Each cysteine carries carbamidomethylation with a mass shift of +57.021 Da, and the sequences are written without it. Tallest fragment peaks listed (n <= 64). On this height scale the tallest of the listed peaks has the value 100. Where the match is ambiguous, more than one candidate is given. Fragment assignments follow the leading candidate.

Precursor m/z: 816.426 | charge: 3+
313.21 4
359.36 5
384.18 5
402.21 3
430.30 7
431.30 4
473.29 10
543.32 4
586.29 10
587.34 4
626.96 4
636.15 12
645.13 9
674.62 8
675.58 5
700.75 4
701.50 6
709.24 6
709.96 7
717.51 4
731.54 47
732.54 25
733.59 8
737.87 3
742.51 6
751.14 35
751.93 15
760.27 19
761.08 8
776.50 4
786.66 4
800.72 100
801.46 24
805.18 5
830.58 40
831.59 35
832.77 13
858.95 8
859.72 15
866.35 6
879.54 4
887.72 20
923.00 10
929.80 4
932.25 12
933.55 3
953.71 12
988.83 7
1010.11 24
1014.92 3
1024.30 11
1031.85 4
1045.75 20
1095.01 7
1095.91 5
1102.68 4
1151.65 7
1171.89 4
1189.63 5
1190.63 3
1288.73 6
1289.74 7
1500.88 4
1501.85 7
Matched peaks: 800.72 = b15-H2O++ or y15-NH3++; 731.54 = y7; 830.58 = y8; 751.14 = b14-H2O++ or y14++; 732.54 = y7 13C; 887.72 = b17++; 760.27 = b14++; 636.15 = b12-H2O++; 473.29 = b5; 586.29 = b6 or b11-H2O++; 645.13 = b12++; 674.62 = y6; 858.95 = b16++; 430.30 = y4; 1288.73 = b12; 742.51 = y14-H2O++; 359.36 = y3; 384.18 = b4-H2O; 1189.63 = b11; 675.58 = y6 13C; 313.21 = b3-H2O; 1102.68 = b10; 929.80 = y9; 717.51 = b7; 1190.63 = b11 13C; 402.21 = b4
Proposed sequence: (carb)-GETAAIMNDRSVETVVGMLAVLK
Certainty: fairly confident
Not ruled out: none close
Mods: carbamylation on the N-terminus
Theoretical neutral mass: 2446.2560 Da
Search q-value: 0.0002
Organism: Bacillus subtilis
Observed mass: 2446.256 Da
Stretches of unproven order: G1-A4, I6-M7, N8-R10, E13-T14, M18-L19, V21-K23

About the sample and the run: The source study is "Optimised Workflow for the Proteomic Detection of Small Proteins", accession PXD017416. Species: Bacillus subtilis subsp. subtilis str. 168. The sample: strain: 168 trp+; material: cells; extract: Lys-C digest; method: LTQ Orbitrap Elite, CID. Fragmentation type: CID. Fragment m/z values are accurate only to about 0.5.